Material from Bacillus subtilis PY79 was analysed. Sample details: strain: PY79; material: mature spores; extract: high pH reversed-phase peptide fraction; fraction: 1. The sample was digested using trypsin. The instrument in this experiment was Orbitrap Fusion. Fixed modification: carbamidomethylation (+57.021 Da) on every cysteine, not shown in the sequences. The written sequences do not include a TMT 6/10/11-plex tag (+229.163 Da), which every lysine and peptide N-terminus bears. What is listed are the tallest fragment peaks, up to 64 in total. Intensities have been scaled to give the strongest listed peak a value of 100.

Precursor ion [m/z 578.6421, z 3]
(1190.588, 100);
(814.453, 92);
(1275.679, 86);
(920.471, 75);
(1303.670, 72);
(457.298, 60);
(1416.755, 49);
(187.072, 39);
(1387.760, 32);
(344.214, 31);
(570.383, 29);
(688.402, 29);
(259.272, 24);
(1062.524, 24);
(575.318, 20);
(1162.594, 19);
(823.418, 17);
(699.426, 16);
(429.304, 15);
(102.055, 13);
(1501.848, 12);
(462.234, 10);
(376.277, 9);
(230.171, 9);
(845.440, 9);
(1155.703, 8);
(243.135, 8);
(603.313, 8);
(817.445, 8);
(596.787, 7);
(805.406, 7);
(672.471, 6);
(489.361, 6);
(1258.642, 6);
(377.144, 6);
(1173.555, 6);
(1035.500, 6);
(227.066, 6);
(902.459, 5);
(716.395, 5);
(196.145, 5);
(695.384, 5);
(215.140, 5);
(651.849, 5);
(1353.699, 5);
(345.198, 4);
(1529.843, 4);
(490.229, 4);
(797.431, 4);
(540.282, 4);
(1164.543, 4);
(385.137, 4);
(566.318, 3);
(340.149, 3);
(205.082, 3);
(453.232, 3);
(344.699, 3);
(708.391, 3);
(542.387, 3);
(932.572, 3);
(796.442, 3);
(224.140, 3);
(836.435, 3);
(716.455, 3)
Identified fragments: E immonium (102.055) | y(2)-H2O (187.072) | y(2) (205.082) | int LE-CO (215.140) | tag ion (230.171) | int LE (243.135) | b(1) (344.214) | int PE(na)Q (377.144) | a(2) (429.304) | b(2) (457.298) | int PE(na)QL (490.229) | a(3) (542.387) | b(3) (570.383) | int PE(na)QLL (603.313) | b(4) (699.426) | int PE(na)QLLL (716.395) | b(5)-H2O (796.442) | b(5)-NH3 (797.431) | y(7)-H2O (805.406) | b(5) (814.453) | y(7) (823.418) | y(8)-H2O (902.459) | y(8) (920.471) | y(9) (1035.500) | b(7) (1062.524) | a(8) (1162.594) | y(10) (1164.543) | b(8)-NH3 (1173.555) | b(8) (1190.588) | a(9) (1275.679) | b(9) (1303.670) | b(10) (1416.755) | a(11) (1501.848) | b(11) (1529.843)
Proposed peptides:
  NLLEDPEQLLLEG, carrying a sodium ion in place of a proton (+21.982 Da) at an undetermined site (90%)
Protein: Dihydrolipoyllysine-residue succinyltransferase component of 2-oxoglutarate dehydrogenase complex (odhB, P16263); Measured neutral mass: 1732.904 Da